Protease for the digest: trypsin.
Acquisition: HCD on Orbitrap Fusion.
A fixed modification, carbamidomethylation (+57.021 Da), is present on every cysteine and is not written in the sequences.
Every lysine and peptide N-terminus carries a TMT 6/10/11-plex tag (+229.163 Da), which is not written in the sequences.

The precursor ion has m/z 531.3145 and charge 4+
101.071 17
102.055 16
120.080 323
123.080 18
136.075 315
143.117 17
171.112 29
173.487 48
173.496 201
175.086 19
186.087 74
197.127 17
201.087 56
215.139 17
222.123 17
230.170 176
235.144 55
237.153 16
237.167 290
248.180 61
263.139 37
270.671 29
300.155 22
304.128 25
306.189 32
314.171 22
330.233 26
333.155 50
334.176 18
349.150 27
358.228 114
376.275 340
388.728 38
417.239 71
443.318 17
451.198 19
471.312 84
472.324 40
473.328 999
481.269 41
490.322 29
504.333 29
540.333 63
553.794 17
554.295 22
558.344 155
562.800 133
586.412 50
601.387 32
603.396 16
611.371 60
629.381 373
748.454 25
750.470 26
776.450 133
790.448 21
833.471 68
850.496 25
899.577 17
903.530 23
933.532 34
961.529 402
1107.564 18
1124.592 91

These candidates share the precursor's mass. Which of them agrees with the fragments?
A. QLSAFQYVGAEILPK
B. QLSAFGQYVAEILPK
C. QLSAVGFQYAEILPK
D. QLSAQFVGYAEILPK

B, sequence QLSAFGQYVAEILPK.

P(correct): 99%
Marked peaks:
mz,ion
101.07,Q immonium
102.06,E immonium
120.08,F immonium
136.08,Y immonium
143.12,int. VA-CO
171.11,int. VA
186.09,int. GQ
201.09,int. AE
230.17,tag ion
235.14,int. YV-CO
237.17,y(2)²⁺
263.14,int. YV
300.16,int. VAE
314.17,int. AEI
330.23,a(1)
333.16,int. FGQ
334.18,int. YVA
349.15,int. GQY
358.23,b(1)
376.28,y(1)
443.32,a(2)
471.31,b(2)
473.33,y(2)
540.33,b(3)-H2O
558.34,b(3)
586.41,y(3)
601.39,a(4)
611.37,b(4)-H2O
629.38,b(4)
748.45,a(5)
776.45,b(5)
833.47,b(6)
899.58,y(6)
933.53,a(7)
961.53,b(7)
1107.56,b(8)-NH3
1124.59,b(8)